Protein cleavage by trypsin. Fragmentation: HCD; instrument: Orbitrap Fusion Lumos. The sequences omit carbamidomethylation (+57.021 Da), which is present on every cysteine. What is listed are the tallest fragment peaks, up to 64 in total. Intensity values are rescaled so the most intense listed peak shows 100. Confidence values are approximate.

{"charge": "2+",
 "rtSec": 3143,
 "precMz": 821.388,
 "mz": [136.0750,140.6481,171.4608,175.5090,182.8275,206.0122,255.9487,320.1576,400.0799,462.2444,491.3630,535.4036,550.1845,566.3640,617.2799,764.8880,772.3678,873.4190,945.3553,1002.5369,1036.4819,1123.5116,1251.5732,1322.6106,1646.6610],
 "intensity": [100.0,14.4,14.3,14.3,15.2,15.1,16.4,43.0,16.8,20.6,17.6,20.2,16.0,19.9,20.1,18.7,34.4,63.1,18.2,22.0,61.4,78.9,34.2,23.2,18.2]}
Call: VGYAQSYTYFTWR - 0.99
PTMs: none
Bonds covered: 7 of 12
Neutral mass: 1640.761 Da
Residues the ladder does not order: V1-Y3, Y9-F10, T11-R13
Peak labels: 136.0750 imm Y, 1123.5116 y8, 873.4190 y6, 1036.4819 y7, 320.1576 b3, 772.3678 y5, 1251.5732 y9, 1322.6106 y10, 462.2444 y3, 617.2799 y9-H2O^2